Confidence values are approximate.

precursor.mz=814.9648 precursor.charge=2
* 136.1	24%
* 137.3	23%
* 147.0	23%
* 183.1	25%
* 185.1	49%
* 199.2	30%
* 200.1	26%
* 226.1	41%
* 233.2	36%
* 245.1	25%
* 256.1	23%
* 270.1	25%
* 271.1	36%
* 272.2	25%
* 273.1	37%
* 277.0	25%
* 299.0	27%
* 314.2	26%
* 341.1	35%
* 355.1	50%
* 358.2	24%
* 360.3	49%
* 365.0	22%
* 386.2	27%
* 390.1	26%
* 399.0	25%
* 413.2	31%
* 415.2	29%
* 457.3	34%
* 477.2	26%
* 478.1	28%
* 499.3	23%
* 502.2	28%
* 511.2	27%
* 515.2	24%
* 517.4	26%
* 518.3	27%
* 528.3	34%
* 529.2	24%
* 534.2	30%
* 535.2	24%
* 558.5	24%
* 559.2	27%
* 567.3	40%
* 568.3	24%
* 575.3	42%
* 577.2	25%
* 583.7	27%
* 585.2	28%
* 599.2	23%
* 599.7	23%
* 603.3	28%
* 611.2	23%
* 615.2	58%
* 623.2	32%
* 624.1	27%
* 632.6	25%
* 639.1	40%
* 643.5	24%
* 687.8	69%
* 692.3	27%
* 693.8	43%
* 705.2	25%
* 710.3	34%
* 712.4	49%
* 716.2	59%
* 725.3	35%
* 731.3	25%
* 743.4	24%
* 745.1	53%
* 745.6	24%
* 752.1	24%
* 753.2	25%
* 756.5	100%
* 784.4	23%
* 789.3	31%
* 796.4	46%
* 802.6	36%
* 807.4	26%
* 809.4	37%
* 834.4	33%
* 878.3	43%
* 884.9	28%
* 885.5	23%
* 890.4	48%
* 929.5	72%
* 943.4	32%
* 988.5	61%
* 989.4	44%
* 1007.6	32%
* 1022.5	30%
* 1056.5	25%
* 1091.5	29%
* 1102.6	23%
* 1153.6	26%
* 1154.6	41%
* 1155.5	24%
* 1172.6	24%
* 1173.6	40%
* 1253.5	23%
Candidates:
- SGQLAAIVKEDGTIVK (prob. 99%)
PTMs: none | Error: +0.3 ppm | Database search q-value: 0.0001 | Protein: Large ribosomal subunit assembly factor BipA (bipA, Q10WE5) | Protein's organism: Trichodesmium erythraeum | Observed mass: 1627.915 Da
Assigned peaks: 147.0 -> y1; 517.4 -> y5; 632.6 -> y6; 988.5 -> y9; 1172.6 -> y11; 273.1 -> b3; 386.2 -> b4; 457.3 -> b5; 528.3 -> b6; 256.1 -> b3-NH3; 511.2 -> b6-NH3; 245.1 -> a3; 358.2 -> a4; 499.3 -> y5-H2O or b10 2+; 743.4 -> y7-H2O or y14 2+; 989.4 -> y9 isotope

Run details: The biological source of the sample is Trichodesmium erythraeum IMS101. Experimental condition: strain: IMS101. Proteolysis was carried out with trypsin. Instrument used: Orbitrap Fusion. Fragments were measured at unit resolution, so match them within 0.5 m/z.